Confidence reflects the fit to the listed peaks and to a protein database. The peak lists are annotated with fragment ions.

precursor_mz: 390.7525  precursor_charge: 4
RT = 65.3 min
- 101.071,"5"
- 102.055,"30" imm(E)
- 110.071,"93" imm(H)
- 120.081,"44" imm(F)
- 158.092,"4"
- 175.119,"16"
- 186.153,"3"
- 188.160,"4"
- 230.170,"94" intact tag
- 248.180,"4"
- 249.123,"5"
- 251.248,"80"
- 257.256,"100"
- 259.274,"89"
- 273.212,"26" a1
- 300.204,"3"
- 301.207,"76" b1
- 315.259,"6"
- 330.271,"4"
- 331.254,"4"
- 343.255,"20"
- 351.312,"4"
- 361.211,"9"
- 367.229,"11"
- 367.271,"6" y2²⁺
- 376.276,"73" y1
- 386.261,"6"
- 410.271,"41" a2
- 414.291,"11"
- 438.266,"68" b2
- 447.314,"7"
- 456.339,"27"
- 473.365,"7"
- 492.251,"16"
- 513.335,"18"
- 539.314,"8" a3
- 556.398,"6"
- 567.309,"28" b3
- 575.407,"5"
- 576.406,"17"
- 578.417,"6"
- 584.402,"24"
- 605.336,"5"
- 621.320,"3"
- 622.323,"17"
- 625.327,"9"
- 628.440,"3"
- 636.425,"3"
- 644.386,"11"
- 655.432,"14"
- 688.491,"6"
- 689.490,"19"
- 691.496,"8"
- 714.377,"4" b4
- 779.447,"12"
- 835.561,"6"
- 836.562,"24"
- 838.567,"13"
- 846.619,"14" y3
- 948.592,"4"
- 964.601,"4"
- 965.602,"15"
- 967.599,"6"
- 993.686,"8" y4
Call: (tmt)-AHEFLK(tmt)K(tmt)
Confidence: 0.99
Mods: a TMT 6/10/11-plex tag on the N-terminus, a TMT 6/10/11-plex tag on K6 and a TMT 6/10/11-plex tag on K7
Molecular formula: C65[13C]12H125N14[15N]3O16
Precursor error: +0.3 ppm
Intensity explained: 47%
Bonds covered: 6 of 6
Species: Mytilus galloprovincialis

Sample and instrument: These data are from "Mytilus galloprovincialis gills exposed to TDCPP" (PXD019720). Organism: Mytilus galloprovincialis. The sample: run type: fraction series; material: gills; mixed conditions: control, solvent control (acetone) and TDCPP 10 µg/L at 7 and 28 days; extract: high pH reversed-phase peptide fraction; fraction: fraction 7. Enzymatic digestion was performed using trypsin. Which instrument? LTQ Orbitrap Elite.